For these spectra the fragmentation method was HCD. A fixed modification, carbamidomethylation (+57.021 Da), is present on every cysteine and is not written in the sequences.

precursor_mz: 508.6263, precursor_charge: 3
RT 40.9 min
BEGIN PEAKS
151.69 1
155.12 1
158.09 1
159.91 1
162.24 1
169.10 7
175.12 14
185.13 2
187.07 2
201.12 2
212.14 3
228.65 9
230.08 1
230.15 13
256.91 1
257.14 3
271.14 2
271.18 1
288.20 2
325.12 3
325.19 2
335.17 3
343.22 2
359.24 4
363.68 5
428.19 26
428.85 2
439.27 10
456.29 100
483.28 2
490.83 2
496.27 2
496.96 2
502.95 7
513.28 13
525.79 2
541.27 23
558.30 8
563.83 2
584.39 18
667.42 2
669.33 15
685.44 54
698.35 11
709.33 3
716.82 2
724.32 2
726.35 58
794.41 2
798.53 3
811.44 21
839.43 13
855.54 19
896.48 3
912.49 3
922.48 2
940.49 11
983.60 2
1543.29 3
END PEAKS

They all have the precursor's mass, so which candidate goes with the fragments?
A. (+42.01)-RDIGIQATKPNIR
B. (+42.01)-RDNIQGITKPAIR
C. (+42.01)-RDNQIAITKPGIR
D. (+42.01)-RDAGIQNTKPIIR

B.

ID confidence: 99%
Marked peaks: y1 at 175.12 | y2 at 288.20 | y3 at 359.24 | y4 at 456.29 | y4²⁺ at 228.65 | y5 at 584.39 | y6 at 685.44 | y6²⁺ at 343.22 | y7 at 798.53 | y8 at 855.54 | y9 at 983.60 | b3 at 428.19 | b4 at 541.27 | b4²⁺ at 271.14 | b5 at 669.33 | b5²⁺ at 335.17 | b6 at 726.35 | b6²⁺ at 363.68 | b7 at 839.43 | b8 at 940.49 | y1-NH3 at 158.09 | y2-NH3 at 271.18 | y4-NH3 at 439.27 | y6-H2O at 667.42 | b6-NH3 at 709.33 | b8-H2O at 922.48 | b9-H2O²⁺ at 525.79 | a4 at 513.28 | a6 at 698.35 | a7 at 811.44 | a8 at 912.49 | prec-NH3³⁺ at 502.95 | int(PA) at 169.10 | int(AI) at 185.13 | int(TK-H2O) at 212.14 | int(TK) at 230.15